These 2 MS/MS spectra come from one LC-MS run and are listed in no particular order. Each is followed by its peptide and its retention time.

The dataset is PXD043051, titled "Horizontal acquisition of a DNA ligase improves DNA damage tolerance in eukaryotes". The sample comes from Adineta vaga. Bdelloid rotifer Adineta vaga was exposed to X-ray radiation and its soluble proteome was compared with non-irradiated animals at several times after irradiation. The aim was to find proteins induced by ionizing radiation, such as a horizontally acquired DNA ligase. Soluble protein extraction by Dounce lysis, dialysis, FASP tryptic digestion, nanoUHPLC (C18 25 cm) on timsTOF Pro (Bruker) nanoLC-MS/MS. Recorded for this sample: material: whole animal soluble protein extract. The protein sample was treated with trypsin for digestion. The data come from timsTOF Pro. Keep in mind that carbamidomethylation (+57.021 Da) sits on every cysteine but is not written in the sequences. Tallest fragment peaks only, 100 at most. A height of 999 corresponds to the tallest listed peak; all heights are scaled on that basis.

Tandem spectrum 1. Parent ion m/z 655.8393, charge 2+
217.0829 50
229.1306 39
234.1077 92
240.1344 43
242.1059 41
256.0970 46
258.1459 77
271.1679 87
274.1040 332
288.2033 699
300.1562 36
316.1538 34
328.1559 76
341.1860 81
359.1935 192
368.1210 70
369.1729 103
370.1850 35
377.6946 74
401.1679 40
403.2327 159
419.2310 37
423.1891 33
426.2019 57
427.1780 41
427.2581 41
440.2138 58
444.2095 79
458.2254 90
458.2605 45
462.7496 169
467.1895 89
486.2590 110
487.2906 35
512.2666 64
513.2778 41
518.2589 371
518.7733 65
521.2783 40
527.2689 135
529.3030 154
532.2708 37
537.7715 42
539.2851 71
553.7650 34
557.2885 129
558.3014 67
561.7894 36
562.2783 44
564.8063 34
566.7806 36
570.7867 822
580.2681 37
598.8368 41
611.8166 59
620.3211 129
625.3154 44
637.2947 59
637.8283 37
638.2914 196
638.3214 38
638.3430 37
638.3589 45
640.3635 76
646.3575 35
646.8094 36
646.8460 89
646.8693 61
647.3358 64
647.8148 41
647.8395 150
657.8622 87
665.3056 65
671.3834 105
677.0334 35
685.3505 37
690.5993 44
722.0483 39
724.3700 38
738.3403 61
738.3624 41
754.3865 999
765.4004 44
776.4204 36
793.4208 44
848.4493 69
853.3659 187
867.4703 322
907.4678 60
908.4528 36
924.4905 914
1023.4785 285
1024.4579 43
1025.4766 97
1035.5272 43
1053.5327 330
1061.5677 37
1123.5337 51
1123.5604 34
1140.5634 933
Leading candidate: AVSEGLVHDDLR
Certainty: almost certain, 99%
Fragment ions:
| m/z | ion |
|---|---|
| 288.2033 | y2 |
| 403.2327 | y3 |
| 518.2589 | y4 |
| 754.3865 | y6 |
| 377.6946 | y6++ |
| 867.4703 | y7 |
| 924.4905 | y8 |
| 462.7496 | y8++ |
| 1053.5327 | y9 |
| 527.2689 | y9++ |
| 1140.5634 | y10 |
| 570.7867 | y10++ |
| 620.3211 | y11++ |
| 258.1459 | b3 |
| 444.2095 | b5 |
| 557.2885 | b6 |
| 793.4208 | b8 |
| 908.4528 | b9 |
| 1023.4785 | b10 |
| 638.2914 | y5-NH3 |
| 907.4678 | y8-NH3 |
| 1035.5272 | y9-H2O |
| 1123.5337 | y10-NH3 |
| 562.2783 | y10-NH3++ |
| 240.1344 | b3-H2O |
| 369.1729 | b4-H2O |
| 426.2019 | b5-H2O |
| 539.2851 | b6-H2O |
| 529.3030 | a6 |
| 217.0829 | internal-SE |
| 274.1040 | internal-SEG |
| 300.1562 | internal-EGL |
| 368.1210 | internal-HDD |
| 467.1895 | internal-VHDD |
RT: 29.8 min

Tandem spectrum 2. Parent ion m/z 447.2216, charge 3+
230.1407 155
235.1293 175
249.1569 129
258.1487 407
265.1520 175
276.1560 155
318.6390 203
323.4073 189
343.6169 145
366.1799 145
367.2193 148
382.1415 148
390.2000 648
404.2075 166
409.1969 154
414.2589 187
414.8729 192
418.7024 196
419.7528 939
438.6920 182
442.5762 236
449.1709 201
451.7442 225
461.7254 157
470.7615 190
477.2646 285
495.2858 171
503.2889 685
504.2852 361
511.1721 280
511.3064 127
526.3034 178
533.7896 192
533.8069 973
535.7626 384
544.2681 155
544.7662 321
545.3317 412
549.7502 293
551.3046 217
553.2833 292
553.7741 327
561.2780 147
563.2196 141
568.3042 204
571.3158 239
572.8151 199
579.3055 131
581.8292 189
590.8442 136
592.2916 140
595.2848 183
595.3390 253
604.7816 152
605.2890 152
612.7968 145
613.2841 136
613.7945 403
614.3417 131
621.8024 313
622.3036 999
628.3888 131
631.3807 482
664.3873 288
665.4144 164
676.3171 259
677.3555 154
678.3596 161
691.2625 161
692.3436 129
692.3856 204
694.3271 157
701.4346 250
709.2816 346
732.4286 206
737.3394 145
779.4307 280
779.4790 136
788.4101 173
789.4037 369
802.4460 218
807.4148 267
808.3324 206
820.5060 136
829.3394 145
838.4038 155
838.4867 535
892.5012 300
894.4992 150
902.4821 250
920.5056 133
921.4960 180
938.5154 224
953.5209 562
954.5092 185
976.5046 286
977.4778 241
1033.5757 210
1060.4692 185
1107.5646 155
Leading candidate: PHEDETKLNEK
Certainty: almost certain, 99%
Fragment ions:
| m/z | ion |
|---|---|
| 276.1560 | y2 |
| 390.2000 | y3 |
| 503.2889 | y4 |
| 631.3807 | y5 |
| 732.4286 | y6 |
| 976.5046 | y8 |
| 621.8024 | y10++ |
| 414.8729 | y10+++ |
| 709.2816 | b6 |
| 258.1487 | y2-H2O |
| 544.2681 | y9-H2O++ |
| 544.7662 | y9-NH3++ |
| 612.7968 | y10-H2O++ |
| 613.2841 | y10-NH3++ |
RT: 25.4 min